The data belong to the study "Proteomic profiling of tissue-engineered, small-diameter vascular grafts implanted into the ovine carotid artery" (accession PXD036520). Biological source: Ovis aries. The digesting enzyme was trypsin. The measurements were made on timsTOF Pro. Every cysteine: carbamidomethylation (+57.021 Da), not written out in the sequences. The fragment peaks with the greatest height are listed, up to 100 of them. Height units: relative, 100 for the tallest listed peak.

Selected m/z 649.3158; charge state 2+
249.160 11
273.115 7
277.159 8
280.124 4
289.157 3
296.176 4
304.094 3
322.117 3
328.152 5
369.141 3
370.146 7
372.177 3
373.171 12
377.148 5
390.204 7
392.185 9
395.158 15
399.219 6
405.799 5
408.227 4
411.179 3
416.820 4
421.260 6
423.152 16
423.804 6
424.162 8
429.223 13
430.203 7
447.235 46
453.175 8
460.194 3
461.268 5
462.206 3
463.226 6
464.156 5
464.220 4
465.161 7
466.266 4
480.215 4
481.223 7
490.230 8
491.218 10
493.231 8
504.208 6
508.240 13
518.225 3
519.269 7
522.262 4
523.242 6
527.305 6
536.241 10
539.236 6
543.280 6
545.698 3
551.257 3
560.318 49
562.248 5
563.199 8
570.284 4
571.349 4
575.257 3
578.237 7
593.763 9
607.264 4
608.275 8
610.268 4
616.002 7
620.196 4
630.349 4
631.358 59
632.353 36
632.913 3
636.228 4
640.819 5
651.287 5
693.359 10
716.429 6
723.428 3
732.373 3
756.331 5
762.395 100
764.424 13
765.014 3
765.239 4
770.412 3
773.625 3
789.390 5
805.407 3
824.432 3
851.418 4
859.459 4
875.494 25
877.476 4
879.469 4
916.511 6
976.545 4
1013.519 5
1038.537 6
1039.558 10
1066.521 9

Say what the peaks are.
y3 +SQR at 390.204 | y4 +G at 447.235 | y5 +L at 560.318 | y6 +A at 631.358 | y7 +M at 762.395 | y8 +L at 875.494 | y9 +Y at 1038.537 | b4 at 423.152 | b5 +L at 536.241 | b8 +MAL at 851.418 | y4-H2O at 429.223 | y4-NH3 at 430.203 | y5-NH3 at 543.280 | b5-H2O at 518.225 | a4 at 395.158 | a5 at 508.240 | internal YL-CO at 249.160 | internal YL at 277.159 | internal DYL at 392.185

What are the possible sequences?
1. GSDYLMALGSQR (prob. 99%)

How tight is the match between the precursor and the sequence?
The deviation from the calculated m/z of 649.3139 is +2.9 ppm.

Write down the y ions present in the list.
y3, y4, y5, y6, y7, y8 and y9.

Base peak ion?
m/z 762.395 = y7; the last 7 residues (MALGSQR), charge 1+.

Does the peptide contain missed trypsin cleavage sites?
None present.